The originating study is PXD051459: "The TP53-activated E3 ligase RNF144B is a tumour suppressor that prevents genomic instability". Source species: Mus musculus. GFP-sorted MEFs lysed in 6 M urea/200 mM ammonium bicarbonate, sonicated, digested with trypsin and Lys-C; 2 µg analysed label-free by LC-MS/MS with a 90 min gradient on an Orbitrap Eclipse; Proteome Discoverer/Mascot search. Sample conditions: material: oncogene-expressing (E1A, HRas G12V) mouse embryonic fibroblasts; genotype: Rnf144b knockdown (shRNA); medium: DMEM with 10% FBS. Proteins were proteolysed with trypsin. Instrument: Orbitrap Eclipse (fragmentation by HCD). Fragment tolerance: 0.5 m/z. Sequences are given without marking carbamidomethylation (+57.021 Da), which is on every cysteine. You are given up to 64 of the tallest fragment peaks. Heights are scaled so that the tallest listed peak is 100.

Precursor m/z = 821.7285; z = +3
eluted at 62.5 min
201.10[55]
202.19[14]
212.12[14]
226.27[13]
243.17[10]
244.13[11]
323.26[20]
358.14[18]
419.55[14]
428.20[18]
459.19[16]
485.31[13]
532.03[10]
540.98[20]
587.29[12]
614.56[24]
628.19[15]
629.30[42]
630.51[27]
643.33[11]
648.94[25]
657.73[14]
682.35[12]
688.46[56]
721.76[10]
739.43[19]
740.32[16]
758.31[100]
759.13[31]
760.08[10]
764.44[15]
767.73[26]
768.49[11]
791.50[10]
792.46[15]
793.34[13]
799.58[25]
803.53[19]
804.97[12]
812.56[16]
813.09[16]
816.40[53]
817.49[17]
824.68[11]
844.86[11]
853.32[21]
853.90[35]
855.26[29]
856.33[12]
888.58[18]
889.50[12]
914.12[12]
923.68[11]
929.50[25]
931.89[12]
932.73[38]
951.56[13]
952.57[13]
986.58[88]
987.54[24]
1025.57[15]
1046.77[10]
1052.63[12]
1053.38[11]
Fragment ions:
  244.13 y2 +PK
  358.14 y4 +GG
  459.19 y5 +T
  587.29 y6 +Q
  688.46 y7 +T
  816.40 y8 +Q
  929.50 y9 +L
  986.58 y10 +G
  804.97 y15(2+)
  853.90 y16(2+) +P
  643.33 b5
  758.31 b6 +D
  855.26 b7 +P
  428.20 b7(2+)
  540.98 b9(2+) +PQ
  614.56 b10(2+) +F
  657.73 b11(2+) +S
  739.43 b12(2+) +Y
  767.73 b13(2+) +G
  824.68 b14(2+) +L
  888.58 b15(2+) +Q
  648.94 b11-18(2+)
  759.13 b6 13C
  817.49 y8 13C
  856.33 b7 13C
  987.54 y10 13C
Peptide candidates: {"ERGWNDPPQFSYGLQTQTGGPK": "99%"}
Mods: none
Chemical formula: C109H159N31O35
Mass error: +0.9 ppm
Matched intensity: 54%
Bond coverage: 14 of 21
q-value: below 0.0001
Protein: Steroid receptor RNA activator 1 (Sra1, Q80VJ2)
Species: Mus musculus
Observed mass: 2462.164 Da